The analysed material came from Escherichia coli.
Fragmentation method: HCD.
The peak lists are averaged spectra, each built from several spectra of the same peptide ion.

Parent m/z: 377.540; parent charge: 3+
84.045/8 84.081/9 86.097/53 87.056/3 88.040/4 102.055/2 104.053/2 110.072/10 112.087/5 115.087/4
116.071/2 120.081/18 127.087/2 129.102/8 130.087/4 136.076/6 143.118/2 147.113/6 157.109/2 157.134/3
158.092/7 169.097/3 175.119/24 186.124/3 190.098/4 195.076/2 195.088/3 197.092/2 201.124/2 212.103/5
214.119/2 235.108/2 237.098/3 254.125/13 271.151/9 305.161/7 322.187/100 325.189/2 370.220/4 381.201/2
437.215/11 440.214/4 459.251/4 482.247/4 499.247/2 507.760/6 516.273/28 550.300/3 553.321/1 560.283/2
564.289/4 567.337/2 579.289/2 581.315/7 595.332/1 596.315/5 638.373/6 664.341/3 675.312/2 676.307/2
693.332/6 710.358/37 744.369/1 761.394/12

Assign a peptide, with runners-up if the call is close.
{"VNRPNLDFR": "99%"}

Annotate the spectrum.
immonium L/I = 86.097 | immonium N = 87.056 | immonium D = 88.040 | immonium R-17 = 112.087 | immonium F = 120.081 | y(1)-18 = 157.109 | y(1)-17 = 158.092 | y(1) = 175.119 | a(2) = 186.124 | b(2)-17 = 197.092 | int(PN) = 212.103 | b(2) = 214.119 | int(NR) = 271.151 | y(2)-17 = 305.161 | y(2) = 322.187 | int(PNL) = 325.189 | b(3) = 370.220 | y(6)(2+) = 381.201 | y(3) = 437.215 | int(PNLD) = 440.214 | y(7)(2+) = 459.251 | int(NRPN) = 482.247 | y(8)-17(2+) = 507.760 | y(8)(2+) = 516.273 | y(4) = 550.300 | a(5) = 553.321 | b(5)-17 = 564.289 | b(5) = 581.315 | y(5) = 664.341 | y(6)-17 = 744.369 | y(6) = 761.394

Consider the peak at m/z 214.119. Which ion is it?
For m/z 214.119, the assignment is b(2): the first 2 residues (VN), charge 1+.

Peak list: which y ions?
y1, y2, y3, y4, y5, y6, y7 and y8.

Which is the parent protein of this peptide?
Sulfate adenylyltransferase subunit 1 (cysN, P23845), residues 253 to 261.

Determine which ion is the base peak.
The ion y(2) accounts for m/z 322.187: the last 2 residues (FR), charge 1+.